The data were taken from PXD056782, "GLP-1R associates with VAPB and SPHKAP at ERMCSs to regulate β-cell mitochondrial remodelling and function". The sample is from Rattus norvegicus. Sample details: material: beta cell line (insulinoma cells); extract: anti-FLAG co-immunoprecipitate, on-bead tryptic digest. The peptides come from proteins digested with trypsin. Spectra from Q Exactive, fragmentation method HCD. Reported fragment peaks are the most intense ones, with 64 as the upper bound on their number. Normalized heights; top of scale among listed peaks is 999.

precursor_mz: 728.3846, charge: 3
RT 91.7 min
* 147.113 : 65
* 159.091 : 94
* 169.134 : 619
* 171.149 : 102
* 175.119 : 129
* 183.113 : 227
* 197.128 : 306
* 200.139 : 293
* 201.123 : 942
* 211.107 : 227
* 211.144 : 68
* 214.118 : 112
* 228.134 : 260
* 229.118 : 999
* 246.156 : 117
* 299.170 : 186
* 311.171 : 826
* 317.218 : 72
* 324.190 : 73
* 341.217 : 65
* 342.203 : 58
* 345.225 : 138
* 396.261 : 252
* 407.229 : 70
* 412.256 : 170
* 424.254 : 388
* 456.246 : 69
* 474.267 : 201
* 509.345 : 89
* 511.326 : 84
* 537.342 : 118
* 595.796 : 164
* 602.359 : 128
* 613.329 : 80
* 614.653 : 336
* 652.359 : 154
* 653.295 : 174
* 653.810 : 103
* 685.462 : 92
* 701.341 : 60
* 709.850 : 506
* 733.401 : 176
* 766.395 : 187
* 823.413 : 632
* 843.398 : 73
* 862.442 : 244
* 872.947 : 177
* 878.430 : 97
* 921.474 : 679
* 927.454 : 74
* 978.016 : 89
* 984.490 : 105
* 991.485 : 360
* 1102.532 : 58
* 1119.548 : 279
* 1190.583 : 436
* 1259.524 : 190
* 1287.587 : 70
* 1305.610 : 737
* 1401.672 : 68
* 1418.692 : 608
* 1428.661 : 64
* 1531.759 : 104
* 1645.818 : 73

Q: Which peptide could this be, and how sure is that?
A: EVIPVNILDAQEEMKEVAR
Confidence: very high

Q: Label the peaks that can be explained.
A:
229.118,b2+
201.123,a2+
311.171,int. PVN
1305.610,y11+
921.474,y16++
823.413,y14++
169.134,int. PV-CO
1418.692,y12+
709.850,y12++
1190.583,y10+
424.254,int. IPVN
991.485,y8+
614.653,y16+++
197.128,int. PV
200.139,int. NI-CO
1119.548,y9+
228.134,int. NI
862.442,y7+
211.107,b2-H2O+
474.267,y4+
766.395,y13++
872.947,y15++
733.401,y6+
595.796,y10++
652.359,b6+
345.225,y3+
175.119,y1+
602.359,y5+
537.342,int. PVNIL
246.156,y2+
214.118,int. VN
978.016,y17++
1645.818,y14+
324.190,b3-H2O+
1287.587,y11-H2O+
456.246,int. NILD
211.144,int. IP
1401.672,y12-NH3+
341.217,int. NIL
701.341,y12-NH3++
342.203,b3+